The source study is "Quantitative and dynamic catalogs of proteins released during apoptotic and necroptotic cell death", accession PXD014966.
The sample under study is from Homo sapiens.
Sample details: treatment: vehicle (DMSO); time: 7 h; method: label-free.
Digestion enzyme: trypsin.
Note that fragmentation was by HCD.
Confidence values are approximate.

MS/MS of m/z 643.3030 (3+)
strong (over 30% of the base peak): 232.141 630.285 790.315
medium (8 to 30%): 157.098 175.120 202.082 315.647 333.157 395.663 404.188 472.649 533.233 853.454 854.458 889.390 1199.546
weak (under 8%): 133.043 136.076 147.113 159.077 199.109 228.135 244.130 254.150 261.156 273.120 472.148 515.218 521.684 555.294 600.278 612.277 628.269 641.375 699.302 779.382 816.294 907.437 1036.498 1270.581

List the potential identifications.
- GTLNSNAAYEQSHFFNK (confidence 99%)

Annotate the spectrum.
147.11 y_1 +K, 261.16 y_2 +N, 555.29 y_4 +FF, 779.38 y_6 +SH, 907.44 y_7 +Q, 1036.50 y_8 +E, 1199.55 y_9 +Y, 600.28 y_9 2+, 1270.58 y_10 +A, 159.08 b_2 +GT, 244.13 y_2-NH3, 254.15 b_3-H2O, 136.08 imm. Y

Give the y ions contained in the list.
y1, y2, y4, y6, y7, y8, y9 and y10.